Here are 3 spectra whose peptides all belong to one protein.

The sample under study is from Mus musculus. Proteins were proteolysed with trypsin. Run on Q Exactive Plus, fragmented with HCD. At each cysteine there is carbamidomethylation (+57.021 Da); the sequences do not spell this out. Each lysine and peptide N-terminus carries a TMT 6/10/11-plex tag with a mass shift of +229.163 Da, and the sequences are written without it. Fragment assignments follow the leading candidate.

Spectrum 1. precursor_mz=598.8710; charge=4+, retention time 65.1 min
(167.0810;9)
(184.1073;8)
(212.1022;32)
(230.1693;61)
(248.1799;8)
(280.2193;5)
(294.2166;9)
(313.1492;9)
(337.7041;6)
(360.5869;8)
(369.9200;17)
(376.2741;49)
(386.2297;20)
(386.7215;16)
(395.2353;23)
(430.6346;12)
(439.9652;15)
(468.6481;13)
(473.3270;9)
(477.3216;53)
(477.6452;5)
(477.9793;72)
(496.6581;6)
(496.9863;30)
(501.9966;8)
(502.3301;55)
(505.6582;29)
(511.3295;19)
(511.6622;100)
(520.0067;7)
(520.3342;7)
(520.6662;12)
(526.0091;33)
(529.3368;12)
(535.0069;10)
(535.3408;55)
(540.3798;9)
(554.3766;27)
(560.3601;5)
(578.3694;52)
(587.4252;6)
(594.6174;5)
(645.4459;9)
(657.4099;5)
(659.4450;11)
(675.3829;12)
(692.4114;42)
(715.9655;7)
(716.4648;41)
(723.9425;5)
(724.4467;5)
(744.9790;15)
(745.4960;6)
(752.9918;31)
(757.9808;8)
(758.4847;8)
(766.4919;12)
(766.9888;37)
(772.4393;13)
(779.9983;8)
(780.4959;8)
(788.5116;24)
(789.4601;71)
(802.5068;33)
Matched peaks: 376.2741: y1 +K; 477.3216: y2 +T; 578.3694: y3 +T; 692.4114: y4 +N; 789.4601: y5 +P; 395.2353: y5^2; 587.4252: b1 +K; 294.2166: b1^2; 554.3766: b3^2 +YK; 369.9200: b3^3; 659.4450: b5^2 +PL; 439.9652: b5^3; 716.4648: b6^2 +N; 477.9793: b6^3; 766.9888: b7^2 +T; 511.6622: b7^3; 802.5068: b8^2 +A; 535.3408: b8^3; 560.3601: y3-18; 675.3829: y4-17; 337.7041: y4-18^2; 772.4393: y5-17; 386.2297: y5-18^2; 386.7215: y5-17^2; 757.9808: b7-18^2; 594.6174: precursor-17^4; 184.1073: int. PN-28; 212.1022: int. PN; 313.1492: int. PNT; 230.1693: intact tag; 758.4847: b7-18^2 isotope
Interpretation: KYKPLNTAPNTTK - very strong, 99%

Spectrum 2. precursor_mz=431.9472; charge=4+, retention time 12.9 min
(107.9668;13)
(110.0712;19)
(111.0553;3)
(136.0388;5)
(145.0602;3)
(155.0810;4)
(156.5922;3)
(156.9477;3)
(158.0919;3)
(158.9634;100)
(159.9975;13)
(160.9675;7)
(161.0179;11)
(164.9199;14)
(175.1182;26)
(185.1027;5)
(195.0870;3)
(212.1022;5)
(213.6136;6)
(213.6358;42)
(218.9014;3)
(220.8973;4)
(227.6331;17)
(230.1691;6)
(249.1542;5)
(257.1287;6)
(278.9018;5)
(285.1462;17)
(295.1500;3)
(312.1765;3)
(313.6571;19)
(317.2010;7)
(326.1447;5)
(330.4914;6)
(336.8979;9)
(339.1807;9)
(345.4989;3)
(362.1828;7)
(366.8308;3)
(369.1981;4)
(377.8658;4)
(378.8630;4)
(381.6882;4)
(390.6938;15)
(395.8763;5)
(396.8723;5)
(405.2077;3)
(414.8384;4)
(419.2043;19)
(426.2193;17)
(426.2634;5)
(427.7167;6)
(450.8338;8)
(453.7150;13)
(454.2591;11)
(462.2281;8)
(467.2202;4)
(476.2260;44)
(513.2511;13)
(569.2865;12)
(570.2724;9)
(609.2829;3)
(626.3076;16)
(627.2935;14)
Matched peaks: 175.1182: y1 +R; 312.1765: y2 +H; 156.5922: y2^2; 369.1981: y3 +G; 185.1027: y3^2; 426.2193: y4 +G; 213.6136: y4^2; 513.2511: y5 +S; 257.1287: y5^2; 570.2724: y6 +G; 627.2935: y7 +G; 317.2010: b1 +S; 454.2591: b2 +H; 227.6331: b2^2; 569.2865: b3 +D; 285.1462: b3^2; 626.3076: b4 +G; 313.6571: b4^2; 362.1828: b5^2 +P; 390.6938: b6^2 +G; 419.2043: b7^2 +G; 476.2260: b8^2 +N; 158.0919: y1-17; 295.1500: y2-17; 609.2829: y7-18; 381.6882: b6-18^2; 467.2202: b8-18^2; 426.2634: a2; 145.0602: int. GS; 155.0810: int. GP; 195.0870: int. GH; 212.1022: int. GPG; 326.1447: int. PGGN; 110.0712: H immonium; 230.1691: intact tag
Interpretation: SHDGPGGNM(ox)GGSGGHR - very strong, 99%

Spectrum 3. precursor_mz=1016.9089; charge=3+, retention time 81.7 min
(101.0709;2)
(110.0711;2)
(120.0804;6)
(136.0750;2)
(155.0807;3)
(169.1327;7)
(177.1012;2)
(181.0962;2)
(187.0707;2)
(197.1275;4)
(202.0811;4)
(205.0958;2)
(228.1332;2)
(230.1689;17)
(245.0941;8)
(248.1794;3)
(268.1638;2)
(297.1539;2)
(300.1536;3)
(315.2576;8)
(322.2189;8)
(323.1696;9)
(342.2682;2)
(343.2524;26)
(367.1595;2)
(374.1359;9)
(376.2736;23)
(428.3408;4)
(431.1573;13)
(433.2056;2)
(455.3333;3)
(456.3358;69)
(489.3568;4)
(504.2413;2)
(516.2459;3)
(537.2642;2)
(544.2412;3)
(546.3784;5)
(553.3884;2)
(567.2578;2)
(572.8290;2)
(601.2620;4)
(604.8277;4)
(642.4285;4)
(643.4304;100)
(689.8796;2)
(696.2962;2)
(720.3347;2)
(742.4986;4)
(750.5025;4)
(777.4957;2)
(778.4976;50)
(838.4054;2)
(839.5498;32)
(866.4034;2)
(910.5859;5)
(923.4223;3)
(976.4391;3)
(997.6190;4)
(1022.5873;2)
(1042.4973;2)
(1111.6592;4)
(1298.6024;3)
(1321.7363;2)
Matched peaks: 376.2736: y1 +K; 489.3568: y2 +I; 546.3784: y3 +G; 643.4304: y4 +P; 322.2189: y4^2; 742.4986: y5 +V; 839.5498: y6 +P; 910.5859: y7 +A; 997.6190: y8 +S; 1111.6592: y9 +N; 343.2524: b1 +I; 456.3358: b2 +I; 553.3884: b3 +P; 778.4976: b5 +PQ; 1022.5873: b7 +PM(ox); 1321.7363: b10 +EGL; 315.2576: a1; 428.3408: a2; 750.5025: a5; 155.0807: int. PG; 169.1327: int. PV-28; 177.1012: int. GF-28; 187.0707: int. EG; 197.1275: int. PV; 202.0811: int. NS; 205.0958: int. GF; 228.1332: int. LN; 245.0941: int. PM(ox); 268.1638: int. APV; 300.1536: int. EGL; 323.1696: int. PPQ; 374.1359: int. PM(ox)E; 431.1573: int. PM(ox)EG; 433.2056: int. GFLD; 544.2412: int. PM(ox)EGL; 567.2578: int. PPQPM(ox); 601.2620: int. PM(ox)EGLG; 696.2962: int. PPQPM(ox)E; 101.0709: Q immonium; 120.0804: F immonium; 230.1689: intact tag
Interpretation: IIPPQPM(ox)EGLGFLDALNSAPVPGIK - very strong, 99%

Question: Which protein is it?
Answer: Serine/threonine-protein phosphatase 1 regulatory subunit 10 (Ppp1r10, Q80W00).

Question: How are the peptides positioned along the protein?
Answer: KYKPLNTAPNTTK (262-274), IIPPQPMEGLGFLDALNSAPVPGIK (280-304), SHDGPGGNMGGSGGHR (781-796).

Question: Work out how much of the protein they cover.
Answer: Together they cover 54 out of 888 residues (6%).